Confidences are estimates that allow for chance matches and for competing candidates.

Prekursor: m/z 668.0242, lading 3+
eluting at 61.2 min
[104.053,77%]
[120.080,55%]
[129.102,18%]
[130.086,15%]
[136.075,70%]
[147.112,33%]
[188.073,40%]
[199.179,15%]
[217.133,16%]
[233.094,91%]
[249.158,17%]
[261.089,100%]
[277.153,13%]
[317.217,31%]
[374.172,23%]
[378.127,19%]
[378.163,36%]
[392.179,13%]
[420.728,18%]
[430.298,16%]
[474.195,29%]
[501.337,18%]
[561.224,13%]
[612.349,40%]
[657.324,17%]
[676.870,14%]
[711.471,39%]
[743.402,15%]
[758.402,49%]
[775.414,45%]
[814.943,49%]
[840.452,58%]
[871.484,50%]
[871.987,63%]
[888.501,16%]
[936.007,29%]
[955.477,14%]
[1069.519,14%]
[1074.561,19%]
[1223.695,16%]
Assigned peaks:
147.112,y1
317.217,y3
430.298,y4
501.337,y5
711.471,y7
1223.695,y12
612.349,y12^2+
676.870,y13^2+
758.402,y14^2+
814.943,y15^2+
871.484,y16^2+
936.007,y17^2+
261.089,b2
374.172,b3
129.102,y1-H2O
130.086,y1-NH3
233.094,a2
249.158,int. LY-CO
277.153,int. LY
104.053,imm(M)
136.075,imm(Y)
871.987,y16^2+ isotope
Assignment: MELLYEGPKDDPIALGIK
Estimated confidence: 0.99
Modifications: none
Chemical formula: C91H148N20O28S
Matched intensity: 66%
Bond coverage: 11 of 17
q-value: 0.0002
Protein match: Translation elongation factor 2-like (LOC116294198, A0A6P8HY58)
Neutral mass: 2001.051 Da

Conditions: The specimen is from Actinia fragacea. Sample details: extract: SDT buffer protein extract, trypsin digest. Protease for the digest: trypsin. The instrument used was Q Exactive HF.